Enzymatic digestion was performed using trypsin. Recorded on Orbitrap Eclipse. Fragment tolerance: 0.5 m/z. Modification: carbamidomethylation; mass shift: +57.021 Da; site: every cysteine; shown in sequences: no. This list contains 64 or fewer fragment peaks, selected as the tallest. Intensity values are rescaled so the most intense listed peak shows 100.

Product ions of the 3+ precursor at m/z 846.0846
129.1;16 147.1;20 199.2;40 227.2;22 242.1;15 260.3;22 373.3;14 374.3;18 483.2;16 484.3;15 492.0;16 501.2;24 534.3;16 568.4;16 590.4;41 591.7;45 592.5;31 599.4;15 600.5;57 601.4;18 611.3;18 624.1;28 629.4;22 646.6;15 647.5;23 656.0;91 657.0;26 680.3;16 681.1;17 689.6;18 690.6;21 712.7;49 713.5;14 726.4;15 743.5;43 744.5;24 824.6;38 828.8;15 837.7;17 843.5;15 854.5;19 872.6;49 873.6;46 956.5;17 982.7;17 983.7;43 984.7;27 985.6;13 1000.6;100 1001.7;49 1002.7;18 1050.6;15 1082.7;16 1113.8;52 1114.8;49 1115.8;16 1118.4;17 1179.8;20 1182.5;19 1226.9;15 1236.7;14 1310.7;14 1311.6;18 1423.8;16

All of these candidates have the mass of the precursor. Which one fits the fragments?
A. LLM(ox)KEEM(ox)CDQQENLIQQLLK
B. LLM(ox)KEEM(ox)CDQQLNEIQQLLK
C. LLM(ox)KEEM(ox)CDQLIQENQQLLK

Select C (LLM(ox)KEEM(ox)CDQLIQENQQLLK). b and y ions matched in the spectrum: 14 for A, 15 for B and 20 for C.

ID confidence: near certain, 99%
Identified fragments: 147.1 -> y1+; 260.3 -> y2+; 373.3 -> y3+; 629.4 -> y5+; 743.5 -> y6+; 872.6 -> y7+; 1000.6 -> y8+; 1113.8 -> y9+; 1226.9 -> y10+; 227.2 -> b2+; 374.3 -> b3+; 534.3 -> b8++; 1182.5 -> b9+; 591.7 -> b9++; 1310.7 -> b10+; 656.0 -> b10++; 1423.8 -> b11+; 712.7 -> b11++; 1082.7 -> b17++; 129.1 -> y1-H2O+; 854.5 -> y7-H2O+; 982.7 -> y8-H2O+; 199.2 -> a2+; 726.4 -> y6-NH3+ or y12-H2O++; 744.5 -> y6+ isotope; 1001.7 -> y8+ isotope